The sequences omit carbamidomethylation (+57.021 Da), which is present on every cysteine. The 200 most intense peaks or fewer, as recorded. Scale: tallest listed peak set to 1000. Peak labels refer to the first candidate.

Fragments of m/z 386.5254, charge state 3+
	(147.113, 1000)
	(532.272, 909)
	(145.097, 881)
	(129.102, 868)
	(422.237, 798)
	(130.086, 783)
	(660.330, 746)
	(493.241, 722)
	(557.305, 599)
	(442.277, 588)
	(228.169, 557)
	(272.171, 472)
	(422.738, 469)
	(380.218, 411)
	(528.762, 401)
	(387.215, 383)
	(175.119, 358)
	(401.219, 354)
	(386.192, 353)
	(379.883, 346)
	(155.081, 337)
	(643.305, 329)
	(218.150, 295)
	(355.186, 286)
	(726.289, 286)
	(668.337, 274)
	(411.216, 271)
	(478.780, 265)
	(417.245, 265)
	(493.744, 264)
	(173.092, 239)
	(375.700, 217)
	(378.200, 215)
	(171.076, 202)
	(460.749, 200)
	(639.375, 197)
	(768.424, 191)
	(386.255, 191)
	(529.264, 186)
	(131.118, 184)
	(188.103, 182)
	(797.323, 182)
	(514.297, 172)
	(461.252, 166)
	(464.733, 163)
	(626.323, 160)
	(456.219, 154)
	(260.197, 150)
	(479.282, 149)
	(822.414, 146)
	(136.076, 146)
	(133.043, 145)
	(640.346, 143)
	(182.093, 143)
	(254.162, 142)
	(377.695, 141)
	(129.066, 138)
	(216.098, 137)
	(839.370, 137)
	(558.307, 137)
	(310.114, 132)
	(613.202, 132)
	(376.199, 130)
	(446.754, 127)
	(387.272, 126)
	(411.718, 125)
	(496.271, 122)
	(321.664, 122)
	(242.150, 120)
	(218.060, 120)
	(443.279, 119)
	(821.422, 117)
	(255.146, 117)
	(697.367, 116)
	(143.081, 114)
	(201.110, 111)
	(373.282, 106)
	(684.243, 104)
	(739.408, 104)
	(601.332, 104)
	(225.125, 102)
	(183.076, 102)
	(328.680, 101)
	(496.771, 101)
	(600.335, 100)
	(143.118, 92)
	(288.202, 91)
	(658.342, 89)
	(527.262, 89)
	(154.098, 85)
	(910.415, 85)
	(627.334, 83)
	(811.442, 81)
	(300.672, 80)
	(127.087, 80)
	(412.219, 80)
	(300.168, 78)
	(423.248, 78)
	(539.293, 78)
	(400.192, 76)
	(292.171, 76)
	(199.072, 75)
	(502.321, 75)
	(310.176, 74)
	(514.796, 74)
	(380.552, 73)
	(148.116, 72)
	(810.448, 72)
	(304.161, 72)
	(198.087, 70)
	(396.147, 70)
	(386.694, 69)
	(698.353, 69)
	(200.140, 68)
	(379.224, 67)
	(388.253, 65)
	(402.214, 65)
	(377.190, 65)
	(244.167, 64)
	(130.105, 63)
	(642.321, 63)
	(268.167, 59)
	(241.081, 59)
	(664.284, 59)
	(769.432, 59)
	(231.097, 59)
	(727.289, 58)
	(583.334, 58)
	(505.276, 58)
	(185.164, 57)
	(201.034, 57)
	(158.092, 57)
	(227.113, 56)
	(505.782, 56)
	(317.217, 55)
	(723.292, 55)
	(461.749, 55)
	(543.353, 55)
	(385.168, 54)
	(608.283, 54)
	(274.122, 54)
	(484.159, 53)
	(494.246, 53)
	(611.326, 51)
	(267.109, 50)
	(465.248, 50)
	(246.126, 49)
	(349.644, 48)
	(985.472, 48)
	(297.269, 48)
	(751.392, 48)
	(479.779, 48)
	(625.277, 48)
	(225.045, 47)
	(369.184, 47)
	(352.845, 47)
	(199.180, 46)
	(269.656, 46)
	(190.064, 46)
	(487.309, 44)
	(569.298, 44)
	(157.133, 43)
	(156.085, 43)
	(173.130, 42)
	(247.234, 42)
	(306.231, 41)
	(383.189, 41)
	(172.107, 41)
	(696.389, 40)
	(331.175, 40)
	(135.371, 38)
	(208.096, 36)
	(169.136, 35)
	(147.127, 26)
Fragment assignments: y1+ (147.113); a2+ (145.097); y1-H2O+ (129.102); y1-NH3+ (130.086); y8++ (493.241); y9++ (528.762); b2-H2O+ (155.081); y8++ isotope (493.744); b2+ (173.092); y5+ (639.375); y6+ (768.424); y9++ isotope (529.264); y7++ (464.733); y7-NH3++ (456.219); y2+ (260.197); imm(C(cam)) (133.043); y3+ (373.282); y4+ (502.321); y1+ isotope (148.116); y1-H2O+ isotope (130.105); y6+ isotope (769.432); internal GCEH (484.159); y8++ 2nd isotope (494.246); y8+ (985.472); y6-NH3+ (751.392); y9+++ (352.845); b2-H2O+ isotope (156.085)
Proposed sequence: TAGCEHELLK
Reliability: high
PTMs: only the fixed ones
Theoretical neutral mass: 1156.5547 Da
Mass error: -0.2 ppm
Explained intensity: 26%
Protein: Cysteine rich secretory protein 2 (CRISP2, F7DBP4)
Observed mass: 1156.554 Da
Residues whose order the peaks leave open: none

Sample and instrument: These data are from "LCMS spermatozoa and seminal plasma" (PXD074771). Organism of origin: Equus caballus. The sample: material: seminal plasma. The protein sample was treated with trypsin for digestion. Fragmentation by HCD; spectra measured on Q Exactive HF.